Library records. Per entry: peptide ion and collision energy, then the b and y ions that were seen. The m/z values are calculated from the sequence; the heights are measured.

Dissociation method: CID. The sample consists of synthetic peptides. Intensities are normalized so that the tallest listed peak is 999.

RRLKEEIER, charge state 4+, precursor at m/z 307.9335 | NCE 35
<peaks>
(152.584 15) = y2++
(157.108 89) = b2++
(175.119 999) = y1
(185.468 17) = b4+++
(209.126 91) = y3++
(213.650 218) = b3++
(228.482 284) = b5+++
(268.480 45) = y6+++
(271.496 153) = b6+++
(273.648 7) = y4++
(277.698 641) = b4++
(304.162 156) = y2
(309.191 1) = b7+++
(313.210 15) = b2
(338.169 7) = y5++
(342.219 187) = b5++
(352.205 104) = b8+++
(358.208 85) = y8+++
(406.741 935) = b6++
(417.246 581) = y3
(426.294 10) = b3
(458.759 226) = y7++
(463.283 93) = b7++
(527.804 6) = b8++
(536.809 188) = y8++
(546.288 52) = y4
(554.389 2) = b4
</peaks>

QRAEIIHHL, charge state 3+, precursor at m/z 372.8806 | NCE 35
<peaks>
(132.102 137) = y1
(143.087 3) = b2++
(178.606 14) = b3++
(203.614 114) = y3++
(243.127 158) = b4++
(260.156 432) = y4++
(269.161 322) = y2
(285.167 39) = b2
(299.669 159) = b5++
(316.698 407) = y5++
(356.204 111) = b3
(356.211 111) = b6++
(406.220 999) = y3
(416.737 87) = y7++
(424.741 114) = b7++
(485.247 979) = b4
(493.270 944) = b8++
(494.788 125) = y8++
(519.304 688) = y4
(598.331 647) = b5
(632.388 75) = y5
(711.415 40) = b6
(761.430 2) = y6
(832.468 13) = y7
(848.474 53) = b7
</peaks>

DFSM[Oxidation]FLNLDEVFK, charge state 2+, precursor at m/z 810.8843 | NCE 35
<peaks>
(263.103 32) = b2
(294.181 176) = y2
(350.135 52) = b3
(393.250 121) = y3
(497.170 144) = b4
(522.292 168) = y4
(562.803 48) = y9++
(636.321 103) = y10++
(637.319 512) = y5
(644.238 313) = b5
(679.837 673) = y11++
(750.403 440) = y6
(753.371 212) = y12++
(757.323 571) = b6
(864.446 999) = y7
(871.365 140) = b7
(977.530 670) = y8
(984.450 226) = b8
(1099.476 73) = b9
(1124.599 888) = y9
(1228.519 75) = b10
(1271.634 114) = y10
(1327.588 175) = b11
(1358.666 85) = y11
(1474.656 128) = b12
(1505.734 5) = y12
</peaks>

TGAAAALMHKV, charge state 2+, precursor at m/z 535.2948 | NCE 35
<peaks>
(159.076 115) = b2
(230.114 394) = b3
(246.181 273) = y2
(301.151 266) = b4
(314.186 11) = y5++
(349.705 17) = y6++
(372.188 317) = b5
(383.240 365) = y3
(385.223 60) = y7++
(412.708 32) = b9++
(420.742 363) = y8++
(443.225 216) = b6
(456.260 422) = y9++
(476.755 681) = b10++
(484.771 340) = y10++
(514.281 490) = y4
(556.309 223) = b7
(627.365 649) = y5
(687.349 142) = b8
(698.402 999) = y6
(769.439 895) = y7
(824.408 577) = b9
(840.476 427) = y8
(911.513 78) = y9
(952.503 44) = b10
(968.535 18) = y10
</peaks>

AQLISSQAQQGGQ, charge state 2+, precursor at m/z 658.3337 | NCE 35
<peaks>
(200.103 58) = b2
(204.098 10) = y2
(261.119 87) = y3
(313.187 356) = b3
(389.178 208) = y4
(426.271 626) = b4
(513.303 208) = b5
(517.237 185) = y5
(588.274 378) = y6
(600.335 113) = b6
(716.332 129) = y7
(728.394 306) = b7
(799.431 235) = b8
(803.364 272) = y8
(890.396 999) = y9
(927.489 363) = b9
(1003.480 146) = y10
(1055.548 273) = b10
(1112.569 75) = b11
(1116.564 4) = y11
(1169.591 109) = b12
</peaks>

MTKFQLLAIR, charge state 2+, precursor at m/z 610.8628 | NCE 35
<peaks>
(175.119 25) = y1
(233.095 14) = b2
(288.203 60) = y2
(359.240 246) = y3
(361.190 81) = b3
(375.204 2) = b6++
(430.771 11) = y7++
(431.746 1) = b7++
(472.324 218) = y4
(494.819 767) = y8++
(508.259 224) = b4
(523.807 3) = b9++
(545.343 226) = y9++
(585.408 225) = y5
(636.317 49) = b5
(713.467 522) = y6
(749.401 99) = b6
(860.535 999) = y7
(862.486 168) = b7
(933.523 61) = b8
(988.630 121) = y8
(1046.607 93) = b9
(1089.678 39) = y9
</peaks>

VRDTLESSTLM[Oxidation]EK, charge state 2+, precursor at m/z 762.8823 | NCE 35
<peaks>
(256.177 113) = b2
(276.155 142) = y2
(371.204 196) = b3
(401.209 22) = b7++
(406.197 48) = y7++
(423.191 291) = y3
(472.251 191) = b4
(495.249 54) = b9++
(527.260 29) = y9++
(536.275 142) = y4
(577.784 39) = y10++
(585.336 230) = b5
(625.308 93) = b11++
(635.298 105) = y11++
(637.323 142) = y5
(713.348 233) = y12++
(714.378 999) = b6
(724.355 215) = y6
(801.410 293) = b7
(811.387 543) = y7
(888.442 180) = b8
(940.429 204) = y8
(989.490 345) = b9
(1053.513 109) = y9
(1102.574 886) = b10
(1154.561 206) = y10
(1249.609 505) = b11
(1269.588 249) = y11
(1378.652 420) = b12
</peaks>

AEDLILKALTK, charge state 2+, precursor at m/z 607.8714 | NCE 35
<peaks>
(201.087 107) = b2
(248.160 126) = y2
(316.114 444) = b3
(337.234 3) = y6++
(361.245 66) = y3
(392.234 1) = b7++
(393.776 37) = y7++
(429.198 326) = b4
(432.282 311) = y4
(450.318 272) = y8++
(484.295 1) = b9++
(507.832 722) = y9++
(534.819 14) = b10++
(542.282 317) = b5
(560.377 404) = y5
(572.353 111) = y10++
(655.366 258) = b6
(673.461 999) = y6
(783.461 25) = b7
(786.545 624) = y7
(854.498 87) = b8
(899.629 166) = y8
(967.582 202) = b9
(1014.656 243) = y9
(1068.630 123) = b10
(1143.698 2) = y10
</peaks>

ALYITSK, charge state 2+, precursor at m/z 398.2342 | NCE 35
<peaks>
(147.113 5) = y1
(185.128 270) = b2
(234.145 18) = y2
(306.174 53) = y5++
(335.193 45) = y3
(348.192 65) = b3
(362.716 23) = y6++
(448.277 117) = y4
(461.276 22) = b4
(562.324 15) = b5
(611.340 999) = y5
(649.356 5) = b6
(724.424 7) = y6
</peaks>

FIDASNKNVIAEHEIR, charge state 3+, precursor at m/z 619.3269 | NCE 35
<peaks>
(209.126 1) = y3++
(261.160 42) = b2
(277.656 34) = y4++
(288.203 90) = y2
(342.177 9) = y5++
(376.187 50) = b3
(377.696 55) = y6++
(417.246 36) = y3
(434.238 41) = y7++
(445.722 21) = b8++
(447.224 11) = b4
(483.772 6) = y8++
(495.256 49) = b9++
(534.256 9) = b5
(540.793 16) = y9++
(551.798 19) = b10++
(554.305 88) = y4
(587.317 22) = b11++
(604.841 23) = y10++
(648.299 5) = b6
(651.838 1) = b12++
(661.862 36) = y11++
(683.347 78) = y5
(705.378 120) = y12++
(720.367 27) = b13++
(740.897 161) = y13++
(754.384 268) = y6
(776.394 18) = b7
(784.889 176) = b14++
(798.410 999) = y14++
(841.431 37) = b15++
(854.952 37) = y15++
(867.468 70) = y7
(890.437 36) = b8
(966.537 12) = y8
(989.505 103) = b9
(1080.580 21) = y9
(1102.589 18) = b10
(1173.626 6) = b11
(1208.675 1) = y10
(1302.669 13) = b12
</peaks>

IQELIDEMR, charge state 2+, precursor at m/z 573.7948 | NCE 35
<peaks>
(175.119 6) = y1
(242.150 233) = b2
(306.159 56) = y2
(371.193 162) = b3
(388.702 2) = y6++
(435.202 68) = y3
(453.223 17) = y7++
(484.277 163) = b4
(517.253 80) = y8++
(550.229 296) = y4
(597.361 85) = b5
(663.313 291) = y5
(712.388 43) = b6
(776.397 280) = y6
(841.430 26) = b7
(905.440 999) = y7
(972.471 33) = b8
(1033.498 32) = y8
</peaks>